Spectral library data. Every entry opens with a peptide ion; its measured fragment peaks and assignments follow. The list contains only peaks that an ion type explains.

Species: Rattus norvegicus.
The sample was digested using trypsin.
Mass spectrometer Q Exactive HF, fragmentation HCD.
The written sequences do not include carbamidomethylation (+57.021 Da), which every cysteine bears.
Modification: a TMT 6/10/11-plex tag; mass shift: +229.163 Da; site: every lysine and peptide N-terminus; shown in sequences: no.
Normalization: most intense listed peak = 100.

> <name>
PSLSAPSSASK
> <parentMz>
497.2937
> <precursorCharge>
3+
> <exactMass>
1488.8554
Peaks
[157.0972:14] int(PS-CO), [159.0767:8] int(SA), [167.0818:12] int(PS-H2O), [185.0930:9] int(PS), [230.1705:67] tag ion
[376.2762:41] y1+, [403.2328:10] y6++, [414.2552:11] b2+, [463.3088:83] y2+, [527.3412:23] b3+
[534.3464:26] y3+, [596.3610:28] b4-H2O+, [614.3746:48] b4+, [621.3802:27] y4+, [657.4131:23] a5+
[667.4031:100] b5-H2O+, [685.4092:91] b5+, [708.4092:28] y5+, [805.4574:7] y6+
Assignment confidence: very strong

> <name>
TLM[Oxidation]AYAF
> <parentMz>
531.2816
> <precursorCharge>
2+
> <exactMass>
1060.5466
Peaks
[104.0534:6] immonium M, [120.0812:54] immonium F, [136.0760:100] immonium Y, [166.0865:37] y1+, [207.1131:7] int(AY-CO)
[230.1706:20] tag ion, [235.1083:4] int(AY), [237.1237:14] y2+, [331.2181:8] b1+, [444.3041:19] b2+
[527.3417:5] b3-CH4SO+, [591.3389:30] b3+, [598.3770:11] b4-CH4SO+, [634.3809:10] a4+, [662.3756:64] b4+
[761.4437:8] b5-CH4SO+, [797.4449:7] a5+, [825.4398:14] b5+, [832.4747:3] b6-CH4SO+, [896.4750:4] b6+
Assignment confidence: very strong

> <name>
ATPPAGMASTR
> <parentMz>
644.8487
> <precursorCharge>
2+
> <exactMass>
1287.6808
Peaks
[104.0531:11] immonium M, [112.0871:9] immonium R-NH3, [158.0924:18] y1-NH3+, [169.0970:11] int(PA), [175.1193:87] y1+
[230.1705:92] tag ion, [259.1395:8] y2-NH3+, [273.2125:21] a1+, [301.2078:62] b1+, [374.2635:19] a2+
[402.2553:78] b2+, [444.2244:12] y9++, [635.8474:44] parent-H2O++, [724.4199:14] b6+, [790.3877:14] y8+
[855.4541:12] b7+, [887.4402:100] y9+, [988.4929:34] y10+, [1114.5681:14] b10+
Assignment confidence: very strong

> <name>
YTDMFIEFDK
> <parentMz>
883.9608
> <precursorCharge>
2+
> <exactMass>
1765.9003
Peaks
[120.0811:10] immonium F, [136.0757:6] immonium Y, [230.1704:90] tag ion, [365.2372:8] a1+, [376.2757:100] y1+
[393.2332:17] b1+, [491.3043:9] y2+, [494.2761:6] b2+, [609.3084:41] b3+, [638.3756:15] y3+
[740.3473:12] b4+, [767.4147:14] y4+, [874.9519:9] parent-H2O++, [880.4999:7] y5+, [887.4229:15] b5+
[1000.5021:11] b6+, [1027.5778:8] y6+, [1129.5552:12] b7+, [1158.6090:18] y7+, [1273.6294:5] y8+
[1374.6808:6] y9+, [1375.6785:6] y9+ iso1, [1391.6355:16] b9+
Assignment confidence: very strong